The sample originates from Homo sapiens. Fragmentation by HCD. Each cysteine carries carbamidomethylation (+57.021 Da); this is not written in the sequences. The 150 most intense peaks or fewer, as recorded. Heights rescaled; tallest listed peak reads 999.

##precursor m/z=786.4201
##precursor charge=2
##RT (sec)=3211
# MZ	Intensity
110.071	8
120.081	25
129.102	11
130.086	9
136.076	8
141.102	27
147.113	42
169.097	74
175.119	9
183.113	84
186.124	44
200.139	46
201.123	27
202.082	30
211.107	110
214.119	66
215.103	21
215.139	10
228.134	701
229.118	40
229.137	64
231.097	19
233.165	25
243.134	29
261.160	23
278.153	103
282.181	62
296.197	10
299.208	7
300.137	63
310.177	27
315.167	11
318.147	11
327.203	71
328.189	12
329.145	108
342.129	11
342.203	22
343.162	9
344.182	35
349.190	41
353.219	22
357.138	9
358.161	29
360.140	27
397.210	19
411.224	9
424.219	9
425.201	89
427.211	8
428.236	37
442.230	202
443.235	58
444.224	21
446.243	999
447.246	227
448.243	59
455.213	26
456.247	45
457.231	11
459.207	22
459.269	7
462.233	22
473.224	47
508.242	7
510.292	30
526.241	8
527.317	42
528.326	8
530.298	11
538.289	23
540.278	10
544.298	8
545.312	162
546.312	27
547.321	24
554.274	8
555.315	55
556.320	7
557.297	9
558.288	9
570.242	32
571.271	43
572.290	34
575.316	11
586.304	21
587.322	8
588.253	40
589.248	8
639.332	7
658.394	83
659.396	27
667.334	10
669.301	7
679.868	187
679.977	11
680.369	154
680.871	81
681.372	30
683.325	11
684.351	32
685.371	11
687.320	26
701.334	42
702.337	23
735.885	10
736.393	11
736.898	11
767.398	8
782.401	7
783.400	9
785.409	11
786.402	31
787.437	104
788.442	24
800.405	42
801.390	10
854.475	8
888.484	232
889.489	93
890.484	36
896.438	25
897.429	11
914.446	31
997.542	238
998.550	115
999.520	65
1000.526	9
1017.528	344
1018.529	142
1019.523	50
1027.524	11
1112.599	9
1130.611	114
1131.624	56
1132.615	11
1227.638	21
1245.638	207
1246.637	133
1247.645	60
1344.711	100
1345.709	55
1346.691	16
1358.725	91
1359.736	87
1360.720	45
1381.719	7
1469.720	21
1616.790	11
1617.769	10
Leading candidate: LNVDIETEIVPAMK
Conf.: very high, 99%
Monoisotopic mass: 1570.8276 Da; Precursor error: -1.3 ppm; Share of listed intensity explained: 70%; Taxon: Homo sapiens; Observed mass: 1570.826 Da
Peak labels:
y4: 446.243
b2: 228.134
y9: 1017.528
y8: 888.484
y4 iso1: 447.246
y11: 1245.638
b4: 442.230
y5: 545.312
y9 iso1: 1018.529
y11 iso1: 1246.637
y10: 1130.611
b2-NH3: 211.107
int(NVD): 329.145
y2: 278.153
y12: 1344.711
y8 iso1: 889.489
b4-NH3: 425.201
y6: 658.394
int(PA): 169.097
b3: 327.203
int(NV): 214.119
y9-H2O: 999.520
b2 iso1: 229.137
int(PAM): 300.137
y11 iso2: 1247.645
b4 iso1: 443.235
y10 iso1: 1131.624
b5: 555.315
y12 iso1: 1345.709
y9 iso2: 1019.523
int(IETE): 473.224
a2: 200.139
int(NV-CO): 186.124
a5: 527.317
y1: 147.113
y3: 349.190
int(DI): 229.118
y4-H2O: 428.236
int(IET): 344.182
b6: 684.351
b8: 914.446
int(IE): 243.134
int(DIE): 358.161
y5 iso1: 546.312
b3-NH3: 310.177
int(ETE): 360.140
int(PA-CO): 141.102
y6 iso1: 659.396
int(DI-CO): 201.123
b8-H2O: 896.438
b5-NH3: 538.289
int(EIV): 342.203
int(DIET): 459.207
y11-H2O: 1227.638
int(VD): 215.103
int(ET): 231.097
int(VDI): 328.189
b9: 1027.524
int(VDIE): 457.231
int(ETE-H2O): 342.129
y1-H2O: 129.102
b6-NH3: 667.334
int(IE-CO): 215.139
b4-H2O: 424.219
y1-NH3: 130.086
y9-H2O iso1: 1000.526
y10-NH3²⁺: 557.297
y10-H2O: 1112.599
b7-H2O: 767.398
a3: 299.208
b5 iso1: 556.320